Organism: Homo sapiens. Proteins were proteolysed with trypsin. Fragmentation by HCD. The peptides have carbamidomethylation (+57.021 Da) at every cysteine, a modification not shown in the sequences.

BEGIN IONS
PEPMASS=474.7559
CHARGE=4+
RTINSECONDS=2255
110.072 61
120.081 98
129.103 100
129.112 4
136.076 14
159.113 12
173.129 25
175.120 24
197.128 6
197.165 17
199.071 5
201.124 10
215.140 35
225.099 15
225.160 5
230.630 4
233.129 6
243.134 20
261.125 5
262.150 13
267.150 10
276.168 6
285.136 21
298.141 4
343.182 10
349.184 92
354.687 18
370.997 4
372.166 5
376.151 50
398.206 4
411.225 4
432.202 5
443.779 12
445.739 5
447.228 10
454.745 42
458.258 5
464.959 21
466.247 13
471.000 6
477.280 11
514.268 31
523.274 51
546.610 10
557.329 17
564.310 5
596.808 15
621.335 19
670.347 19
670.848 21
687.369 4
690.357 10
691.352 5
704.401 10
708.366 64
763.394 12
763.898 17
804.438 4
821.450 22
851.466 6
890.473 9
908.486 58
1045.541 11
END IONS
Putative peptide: KLESVFFHSLSGSKSSR
P(correct): 0.99
Mods: none; Theoretical neutral mass: 1894.9901 Da; Matched intensity: 75%; Protein match: Serum response factor-binding protein 1 (SRFBP1, Q8NEF9); Species: Homo sapiens; Observed mass: 1894.994 Da
Peaks accounted for: 110.072 (imm(H)), 120.081 (imm(F)), 129.112 (imm(R)), 173.129 (internal SL-CO), 175.120 (y1), 201.124 (internal SL), 215.140 (internal LE-CO), 225.099 (internal HS), 225.160 (b2-NH3), 230.630 (y4-NH3(2+)), 243.134 (internal LE), 262.150 (y2), 285.136 (internal FH), 349.184 (y3), 354.687 (y7(2+)), 372.166 (internal FHS), 398.206 (y11(3+)), 411.225 (y8(2+)), 432.202 (internal FFH), 445.739 (y9-H2O(2+)), 447.228 (y12(3+)), 454.745 (y9(2+)), 458.258 (b4), 477.280 (y4), 514.268 (y10-H2O(2+)), 523.274 (y10(2+)), 557.329 (b5), 564.310 (y5), 596.808 (y11(2+)), 621.335 (y6), 670.347 (y12(2+)), 670.848 (y12(2+)+i), 687.369 (b6-NH3), 690.357 (y7-H2O), 704.401 (b6), 708.366 (y7), 763.394 (y14(2+)), 763.898 (y14(2+)+i), 821.450 (y8), 851.466 (b7), 890.473 (y9-H2O), 908.486 (y9), 1045.541 (y10)